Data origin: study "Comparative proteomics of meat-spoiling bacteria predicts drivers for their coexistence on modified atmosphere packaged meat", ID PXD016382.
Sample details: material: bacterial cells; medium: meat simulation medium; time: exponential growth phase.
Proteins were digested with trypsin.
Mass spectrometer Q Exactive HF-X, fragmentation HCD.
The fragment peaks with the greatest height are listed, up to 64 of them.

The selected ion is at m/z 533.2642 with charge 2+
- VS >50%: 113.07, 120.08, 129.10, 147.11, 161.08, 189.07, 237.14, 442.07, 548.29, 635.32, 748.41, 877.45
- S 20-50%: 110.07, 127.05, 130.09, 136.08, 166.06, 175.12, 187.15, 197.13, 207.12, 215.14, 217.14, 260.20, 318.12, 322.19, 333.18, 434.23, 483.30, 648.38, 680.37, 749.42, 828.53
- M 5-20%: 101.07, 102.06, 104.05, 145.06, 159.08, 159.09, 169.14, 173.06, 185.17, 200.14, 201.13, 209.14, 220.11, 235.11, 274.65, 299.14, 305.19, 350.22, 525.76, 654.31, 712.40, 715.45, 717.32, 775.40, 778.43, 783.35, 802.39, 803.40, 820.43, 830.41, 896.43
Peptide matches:
1) GMEISPEFR: secure, 99%
Mods: none; Formula: C46H72N12O15S; Theoretical neutral mass: 1064.4961 Da; Error: +16.7 ppm; Cleavages seen: 6 of 8; Taxon: Carnobacterium maltaromaticum; Precursor neutral mass: 1064.514 Da
Fragment annotation: 102.06 imm. E | 104.05 imm. M | 120.08 imm. F | 161.08 a2 | 175.12 y1 | 189.07 b2 | 274.65 y4++ | 318.12 b3 | 322.19 y2 | 548.29 y4 | 635.32 y5 | 748.41 y6 | 877.45 y7
Probably co-isolated: GDNYRPVIFVTGEK, charge 3, m/z 532.29; its peaks: 147.11 y1 | 173.06 b2 | 333.18 y3 | 434.23 y4 | 680.37 y6 | 802.39 b7